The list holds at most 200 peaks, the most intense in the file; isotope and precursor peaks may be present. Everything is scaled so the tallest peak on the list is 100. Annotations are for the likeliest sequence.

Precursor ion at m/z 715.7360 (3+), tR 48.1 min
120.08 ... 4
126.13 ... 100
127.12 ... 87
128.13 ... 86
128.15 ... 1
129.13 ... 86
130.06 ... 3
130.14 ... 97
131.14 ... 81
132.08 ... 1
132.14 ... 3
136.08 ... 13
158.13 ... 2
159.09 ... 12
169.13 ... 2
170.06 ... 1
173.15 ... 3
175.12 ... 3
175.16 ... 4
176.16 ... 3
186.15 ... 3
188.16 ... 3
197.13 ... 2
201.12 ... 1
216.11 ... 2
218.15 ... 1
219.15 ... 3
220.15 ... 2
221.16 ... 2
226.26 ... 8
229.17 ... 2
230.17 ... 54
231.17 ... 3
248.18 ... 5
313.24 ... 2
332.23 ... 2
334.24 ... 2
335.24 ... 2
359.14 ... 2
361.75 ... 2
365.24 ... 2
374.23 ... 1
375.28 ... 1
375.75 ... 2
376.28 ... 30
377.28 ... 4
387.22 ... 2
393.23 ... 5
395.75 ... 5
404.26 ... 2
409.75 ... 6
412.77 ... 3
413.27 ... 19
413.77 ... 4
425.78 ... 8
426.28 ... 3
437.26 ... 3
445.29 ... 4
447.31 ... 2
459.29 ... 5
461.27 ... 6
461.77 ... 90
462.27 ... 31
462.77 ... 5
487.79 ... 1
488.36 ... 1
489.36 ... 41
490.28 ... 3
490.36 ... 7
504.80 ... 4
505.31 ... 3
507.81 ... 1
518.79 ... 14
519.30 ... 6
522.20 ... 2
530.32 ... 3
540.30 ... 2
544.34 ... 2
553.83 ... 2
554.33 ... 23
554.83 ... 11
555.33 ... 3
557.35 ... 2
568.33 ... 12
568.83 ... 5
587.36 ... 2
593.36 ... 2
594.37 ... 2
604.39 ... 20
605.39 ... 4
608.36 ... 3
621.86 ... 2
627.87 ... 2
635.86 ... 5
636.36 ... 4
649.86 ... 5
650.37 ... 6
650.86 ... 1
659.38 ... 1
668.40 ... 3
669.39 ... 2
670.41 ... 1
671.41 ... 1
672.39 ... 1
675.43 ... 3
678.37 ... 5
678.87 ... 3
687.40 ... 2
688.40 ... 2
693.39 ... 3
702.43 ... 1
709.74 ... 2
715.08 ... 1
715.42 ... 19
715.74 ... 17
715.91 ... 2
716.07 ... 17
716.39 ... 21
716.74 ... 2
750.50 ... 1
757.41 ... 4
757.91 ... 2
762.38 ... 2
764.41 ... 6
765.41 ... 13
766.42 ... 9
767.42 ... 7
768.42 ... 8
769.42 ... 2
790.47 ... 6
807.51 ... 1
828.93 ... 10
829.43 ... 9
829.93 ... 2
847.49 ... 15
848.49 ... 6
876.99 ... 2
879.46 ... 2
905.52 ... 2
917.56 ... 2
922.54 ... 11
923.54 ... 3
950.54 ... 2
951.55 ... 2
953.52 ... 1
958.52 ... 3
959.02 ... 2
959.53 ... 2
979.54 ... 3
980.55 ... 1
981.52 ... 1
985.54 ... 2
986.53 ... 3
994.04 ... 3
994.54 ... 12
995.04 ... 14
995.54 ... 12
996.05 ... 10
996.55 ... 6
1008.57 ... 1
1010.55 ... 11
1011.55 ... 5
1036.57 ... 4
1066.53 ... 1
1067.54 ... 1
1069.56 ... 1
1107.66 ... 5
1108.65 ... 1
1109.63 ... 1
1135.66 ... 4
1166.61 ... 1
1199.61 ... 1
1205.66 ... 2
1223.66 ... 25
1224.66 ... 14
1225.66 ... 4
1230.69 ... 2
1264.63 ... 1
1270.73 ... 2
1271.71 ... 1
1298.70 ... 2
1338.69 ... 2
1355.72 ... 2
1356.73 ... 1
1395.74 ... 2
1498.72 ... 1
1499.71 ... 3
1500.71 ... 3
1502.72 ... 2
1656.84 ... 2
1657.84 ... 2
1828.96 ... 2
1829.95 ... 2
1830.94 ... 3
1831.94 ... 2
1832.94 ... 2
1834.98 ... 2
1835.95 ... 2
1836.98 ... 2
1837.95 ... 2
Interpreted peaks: y1 +K[TMT6plex] (376.28); y2 +L (489.36); y3 +D (604.39); y4 +W (790.47); y5 +G (847.49); y6 +Y (1010.55); y9 +GGV (1223.66); y10 +N[Deamidated] (1338.69); y12²⁺ +K[TMT6plex]G (876.99); b1 +[TMT6plex]-Y (393.23); b2²⁺ +K[TMT6plex] (375.75); b3 +G (807.51); b3²⁺ (404.26); b4 +N[Deamidated] (922.54); b4²⁺ (461.77); b5²⁺ +G (490.28); b6 +G (1036.57); b6²⁺ (518.79); b7 +V (1135.66); b7²⁺ (568.33); b8 +Y (1298.70); b8²⁺ (649.86); b9 +G (1355.72); b9²⁺ (678.37); b11 +WD (1656.84); b11²⁺ (828.93); y3-NH3 (587.36); y4-NH3²⁺ (387.22); y9-H2O (1205.66); b4-NH3 (905.52); a1 (365.24); a7 (1107.66); a8 (1270.73); precursor-H2O³⁺ (709.74); precursor³⁺ (715.74); internal GWD (359.14); internal YGWD (522.20); imm Y (136.08); imm W (159.09); tag ion (230.17); tag reporter (126.13); tag reporter (127.12); tag reporter (128.13); tag reporter (129.13); tag reporter (130.14); tag reporter (131.14); tag reporter 13C (132.14); tag ion 13C (231.17); y1 13C (377.28); b4²⁺ 13C (462.27); b4²⁺ 13C2 (462.77); y2 13C (490.36); b6²⁺ 13C (519.30); b7²⁺ 13C (568.83); y3 13C (605.39); b8²⁺ 13C (650.37); b8²⁺ 13C2 (650.86); b9²⁺ 13C (678.87); precursor³⁺ 13C (716.07); b11²⁺ 13C (829.43); b11²⁺ 13C2 (829.93); y5 13C (848.49); b4 13C (923.54); y6 13C (1011.55); y9 13C (1224.66); y9 13C2 (1225.66); b9 13C (1356.73); b11 13C (1657.84)
Matches:
1) [TMT6plex]-YK[TMT6plex]GN[Deamidated]GGVYGWDLK[TMT6plex]: very high, 99%
PTMs: a TMT 6/10/11-plex tag on the N-terminus, a TMT 6/10/11-plex tag on K2, deamidation on N4 and a TMT 6/10/11-plex tag on K13; Calculated mass: 2144.1875 Da; Error: -0.6 ppm; Intensity explained: 71%; Bond coverage: 12 of 12; Protein match: Dolichol-phosphate mannosyltransferase subunit 1 (DPM1, O60762); Residues: 148-160; Organism: Homo sapiens; Precursor neutral mass: 2144.186 Da

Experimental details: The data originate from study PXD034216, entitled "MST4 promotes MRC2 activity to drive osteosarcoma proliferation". Organism(s): Homo sapiens. Sample details: strain: SaOS-2; material: osteosarcoma cells; tmt mix: MST4 overexpression and empty vector control, three replicates each. Protease: trypsin. Which instrument and fragmentation? Orbitrap Fusion and HCD.